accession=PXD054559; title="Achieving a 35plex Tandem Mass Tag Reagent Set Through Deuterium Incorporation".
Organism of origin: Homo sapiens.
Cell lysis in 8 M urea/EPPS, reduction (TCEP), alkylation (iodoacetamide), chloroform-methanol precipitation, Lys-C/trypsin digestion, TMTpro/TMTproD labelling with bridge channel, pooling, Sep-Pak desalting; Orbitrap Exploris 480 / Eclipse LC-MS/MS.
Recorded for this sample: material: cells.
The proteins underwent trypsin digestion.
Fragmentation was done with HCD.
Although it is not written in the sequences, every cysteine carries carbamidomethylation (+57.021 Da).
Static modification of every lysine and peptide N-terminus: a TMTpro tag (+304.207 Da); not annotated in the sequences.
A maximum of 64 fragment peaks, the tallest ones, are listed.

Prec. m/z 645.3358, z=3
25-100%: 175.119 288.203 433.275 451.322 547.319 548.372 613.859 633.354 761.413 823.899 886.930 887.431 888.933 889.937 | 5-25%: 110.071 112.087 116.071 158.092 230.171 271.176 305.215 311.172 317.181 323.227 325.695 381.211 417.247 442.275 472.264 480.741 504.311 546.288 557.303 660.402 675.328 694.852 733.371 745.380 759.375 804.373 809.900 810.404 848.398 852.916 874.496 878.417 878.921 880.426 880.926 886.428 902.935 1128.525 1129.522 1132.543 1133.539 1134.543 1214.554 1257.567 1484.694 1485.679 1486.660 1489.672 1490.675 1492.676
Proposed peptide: QNLGQEREEEEIR
Posterior probability: 99%
Calculated mass: 1932.9826 Da; Mass error: +1.5 ppm; Bond coverage: 10 of 12; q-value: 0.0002; Protein: Centrosome-associated protein CEP250 (CEP250, Q9BV73); Species: Homo sapiens; Residues the ladder does not order: G4-E6
Ion assignments: 288.203 y2; 175.119 y1; 547.319 b2; 433.275 b1; 823.899 b11 2+; 880.926 b12 2+ iso1; 759.375 b10 2+; 305.215 whole tag; 417.247 y3; 546.288 y4; 1257.567 y10-NH3; 557.303 b7-NH3 2+; 675.328 y5; 804.373 y6; 158.092 y1-NH3; 880.426 b12 2+; 271.176 y2-NH3; 1484.694 y12-NH3; 694.852 b9 2+; 112.087 imm. R-NH3; 480.741 y7 2+; 660.402 b3